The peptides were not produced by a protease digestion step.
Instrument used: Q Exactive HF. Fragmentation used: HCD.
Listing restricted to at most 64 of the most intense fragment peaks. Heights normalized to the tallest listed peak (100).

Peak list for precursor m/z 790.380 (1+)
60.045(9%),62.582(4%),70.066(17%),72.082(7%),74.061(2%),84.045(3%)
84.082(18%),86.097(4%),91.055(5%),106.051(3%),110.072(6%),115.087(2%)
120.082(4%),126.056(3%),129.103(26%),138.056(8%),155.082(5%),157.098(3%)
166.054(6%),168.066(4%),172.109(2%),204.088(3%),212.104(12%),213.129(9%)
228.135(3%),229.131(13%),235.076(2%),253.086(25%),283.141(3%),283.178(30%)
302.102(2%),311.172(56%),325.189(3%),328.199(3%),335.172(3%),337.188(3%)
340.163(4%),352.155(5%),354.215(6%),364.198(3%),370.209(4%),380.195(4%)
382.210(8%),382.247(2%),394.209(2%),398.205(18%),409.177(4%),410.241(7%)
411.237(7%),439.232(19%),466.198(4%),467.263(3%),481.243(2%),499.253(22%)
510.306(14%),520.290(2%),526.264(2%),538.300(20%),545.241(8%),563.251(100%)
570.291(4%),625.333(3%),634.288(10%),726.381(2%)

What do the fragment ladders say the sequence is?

The neutral mass is 789.373 Da for the 1+ precursor at m/z 790.380.

y series | from C-terminus | start H2O + H+ (19.018):
y1 166.054: +147.036 = M(+15.99)
y2 253.086: +87.032 = S
y3 352.155: +99.069 = V
y4 409.177: +57.022 = G
y5 466.198: +57.021 = G
y6 563.251: +97.053 = P
y7 634.288: +71.037 = A
Spacing between the final y ion and MH+: 156.09 = maybe R, or G + V; order not shown

b series, read from the N-terminus, starting from a proton (1.007):
b 157.098: +156.091 = maybe R, or G + V; order not shown
b 228.135: +71.037 = A
b 325.189: +97.054 = P
b 382.210: +57.021 = G
b 439.232: +57.022 = G
b 538.300: +99.068 = V
b 625.333: +87.033 = S
Final b -> MH+ less water: 147.04 = M(+15.99)

Result: <156.091>APGGVSM[Oxidation], incomplete where a mass is shown.

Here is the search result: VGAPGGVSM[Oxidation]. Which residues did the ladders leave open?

156.091: VG, 156.090 by calculation
Its calculated mass is 789.369 Da, and the precursor gives 789.373.

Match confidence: 99%
Fragment matches: S immonium 60.045; P immonium 70.066; V immonium 72.082; a2 129.103; int PG 155.082; b2 157.098; y1 166.054; int PGG 212.104; b3 228.135; y2-H2O 235.076; y2 253.086; int GAPG 283.141; int PGGV 311.172; b4 325.189; y3 352.155; a5 354.215; b5-H2O 364.198; b5 382.210; int PGGVS 398.205; y4 409.177; a6 411.237; b6 439.232; y5 466.198; y6-CH4SO 499.253; a7 510.306; b7-H2O 520.290; b7 538.300; y6-H2O 545.241; y6 563.251; y7-CH4SO 570.291; b8 625.333; y7 634.288; p-CH4SO 726.381